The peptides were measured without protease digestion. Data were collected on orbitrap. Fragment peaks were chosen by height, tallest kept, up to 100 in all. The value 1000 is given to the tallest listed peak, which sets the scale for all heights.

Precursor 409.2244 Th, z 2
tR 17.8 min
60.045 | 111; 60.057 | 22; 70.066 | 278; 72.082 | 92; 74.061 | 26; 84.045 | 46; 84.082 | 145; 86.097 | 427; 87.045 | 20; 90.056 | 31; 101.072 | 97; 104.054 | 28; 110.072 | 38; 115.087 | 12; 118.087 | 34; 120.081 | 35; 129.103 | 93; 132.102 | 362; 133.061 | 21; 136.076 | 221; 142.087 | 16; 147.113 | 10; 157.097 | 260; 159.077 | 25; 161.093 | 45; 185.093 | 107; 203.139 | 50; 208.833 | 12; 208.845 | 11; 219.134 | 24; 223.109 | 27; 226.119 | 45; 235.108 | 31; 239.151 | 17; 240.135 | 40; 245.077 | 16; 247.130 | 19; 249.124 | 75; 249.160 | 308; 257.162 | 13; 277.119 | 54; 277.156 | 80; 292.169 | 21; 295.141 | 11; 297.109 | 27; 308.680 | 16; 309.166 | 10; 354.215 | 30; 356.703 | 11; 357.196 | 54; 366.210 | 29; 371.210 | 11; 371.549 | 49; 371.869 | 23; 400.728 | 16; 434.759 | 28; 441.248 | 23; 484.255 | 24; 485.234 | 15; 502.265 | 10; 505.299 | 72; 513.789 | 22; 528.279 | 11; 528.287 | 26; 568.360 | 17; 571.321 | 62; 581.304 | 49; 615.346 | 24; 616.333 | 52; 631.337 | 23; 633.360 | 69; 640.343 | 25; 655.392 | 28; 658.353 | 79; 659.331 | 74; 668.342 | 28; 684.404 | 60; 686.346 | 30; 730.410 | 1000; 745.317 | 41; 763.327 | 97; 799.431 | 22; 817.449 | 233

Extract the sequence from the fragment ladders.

The uncharged mass of the precursor at m/z 409.2244 (2+) is 816.434 Da.

Stepping through the y ions from the C-terminus, beginning from water plus a proton (19.018):
y1 132.102: +113.084 = L/I
y2 203.139: +71.037 = A
y ion 505.299: +302.160 = a gap, left open
y ion 633.360: +128.061 = Q
y ion 730.410: +97.050 = P
What remains between the final y ion and the whole peptide (MH+)? 87.03 = S

b series | from N-terminus | start H+ (1.007):
b2 185.093: +184.086 = possibly P + S
b4 441.248: +256.155 = possibly K + Q
b5 528.279: +87.031 = S
b7 686.346: +158.067 = possibly A + S, or G + T
Final b -> MH+ less water: 113.08 = L/I

Between the cleavages of b 441.248 and y 505.299, by the precursor mass: 128.10 = K
Between the cleavages of b 528.279 and y 203.139, by the precursor mass: 87.03 = S

The assignment is SPQKSSAL, and calculation gives its mass as 816.434 Da. Note that the steps do not separate L from I.

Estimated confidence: 0.99
Peaks accounted for:
60.045 → a(1)
70.066 → imm P
84.045 → imm Q-NH3
84.082 → imm K-NH3
86.097 → imm L/I
101.072 → imm Q
132.102 → y(1)
157.097 → a(2)
159.077 → internal SA
185.093 → b(2)
203.139 → y(2)
226.119 → internal PQ
257.162 → internal QK
295.141 → b(3)-H2O
354.215 → internal PQK
356.703 → y(7)-H2O 2+
357.196 → y(7)-NH3 2+
441.248 → b(4)
505.299 → y(5)
528.279 → b(5)
615.346 → y(6)-H2O
616.333 → y(6)-NH3
633.360 → y(6)
658.353 → a(7)
668.342 → b(7)-H2O
686.346 → b(7)
730.410 → y(7)
817.449 → parent